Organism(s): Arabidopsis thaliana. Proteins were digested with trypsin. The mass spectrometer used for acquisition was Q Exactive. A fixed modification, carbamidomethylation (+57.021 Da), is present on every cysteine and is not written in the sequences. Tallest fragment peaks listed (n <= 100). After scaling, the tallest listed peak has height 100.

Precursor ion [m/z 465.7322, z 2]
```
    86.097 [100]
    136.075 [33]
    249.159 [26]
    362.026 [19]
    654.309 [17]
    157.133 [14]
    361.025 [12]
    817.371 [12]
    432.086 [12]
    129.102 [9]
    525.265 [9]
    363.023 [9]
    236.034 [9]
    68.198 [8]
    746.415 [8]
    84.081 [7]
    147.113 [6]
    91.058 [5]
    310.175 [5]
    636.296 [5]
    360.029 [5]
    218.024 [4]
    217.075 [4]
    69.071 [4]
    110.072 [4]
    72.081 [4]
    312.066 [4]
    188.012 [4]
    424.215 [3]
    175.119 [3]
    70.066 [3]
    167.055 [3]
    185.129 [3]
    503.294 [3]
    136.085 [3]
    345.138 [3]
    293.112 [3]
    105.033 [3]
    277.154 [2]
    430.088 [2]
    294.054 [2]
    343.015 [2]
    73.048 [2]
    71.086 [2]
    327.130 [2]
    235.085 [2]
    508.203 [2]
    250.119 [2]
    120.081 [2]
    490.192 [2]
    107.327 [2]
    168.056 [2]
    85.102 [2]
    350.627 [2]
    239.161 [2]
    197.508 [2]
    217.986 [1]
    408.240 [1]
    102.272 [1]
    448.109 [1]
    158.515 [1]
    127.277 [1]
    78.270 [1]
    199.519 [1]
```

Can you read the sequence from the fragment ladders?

The neutral mass is 929.450 Da for the 2+ precursor at m/z 465.7322.

The y-ion series, read from the C-terminus, with a start of 19.018 (water plus a proton):
y1 147.113: +128.095 = K
y2 310.175: +163.062 = Y
y3 424.215: +114.040 = N
y4 525.265: +101.050 = T
y5 654.309: +129.044 = E
y6 817.371: +163.062 = Y
Difference between MH+ and the last y ion: 113.09 = L/I

The spectrum matches IYETNYK, whose calculated mass is 929.449 Da. These steps cannot tell L from I.

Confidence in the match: high, 99%
Fragment matches:
147.113 → y1
310.175 → y2
424.215 → y3
525.265 → y4
654.309 → y5
817.371 → y6
277.154 → b2
129.102 → y1-H2O
636.296 → y5-H2O
249.159 → a2
293.112 → int(YE)
327.130 → int(ETN-H2O)
345.138 → int(ETN)
508.203 → int(YETN)
84.081 → imm(K-NH3)
86.097 → imm(L/I)
136.075 → imm(Y)